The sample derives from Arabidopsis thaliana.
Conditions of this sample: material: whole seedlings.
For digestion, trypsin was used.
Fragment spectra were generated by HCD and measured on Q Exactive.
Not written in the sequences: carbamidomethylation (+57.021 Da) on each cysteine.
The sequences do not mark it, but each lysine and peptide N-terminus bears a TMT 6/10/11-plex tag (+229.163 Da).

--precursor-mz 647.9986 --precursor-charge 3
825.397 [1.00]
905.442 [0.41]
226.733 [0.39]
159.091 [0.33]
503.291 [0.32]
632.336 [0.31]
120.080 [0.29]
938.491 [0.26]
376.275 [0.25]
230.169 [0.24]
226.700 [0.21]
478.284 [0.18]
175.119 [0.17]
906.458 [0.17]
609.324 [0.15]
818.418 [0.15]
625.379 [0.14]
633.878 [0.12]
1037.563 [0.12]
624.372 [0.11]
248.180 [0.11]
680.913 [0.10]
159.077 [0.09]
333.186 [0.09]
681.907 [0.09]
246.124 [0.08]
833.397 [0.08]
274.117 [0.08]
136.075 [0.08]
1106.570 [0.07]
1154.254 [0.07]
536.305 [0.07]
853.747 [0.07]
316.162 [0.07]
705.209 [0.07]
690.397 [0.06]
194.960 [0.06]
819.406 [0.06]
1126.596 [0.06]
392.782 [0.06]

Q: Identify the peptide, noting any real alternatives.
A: TFMTN[Deamidated]LVSWEAVSAR 98%

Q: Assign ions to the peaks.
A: 825.397 b5 | 905.442 y8 | 159.091 imm. W | 503.291 y5 | 632.336 y6 | 120.080 imm. F | 938.491 b6 | 230.169 whole tag | 478.284 b2 | 175.119 y1 | 906.458 y8 13C | 609.324 b3 | 818.418 y7 | 159.077 int. SA | 333.186 y3 | 246.124 int. SW-CO | 274.117 int. SW | 1106.570 b8-H2O | 316.162 y3-NH3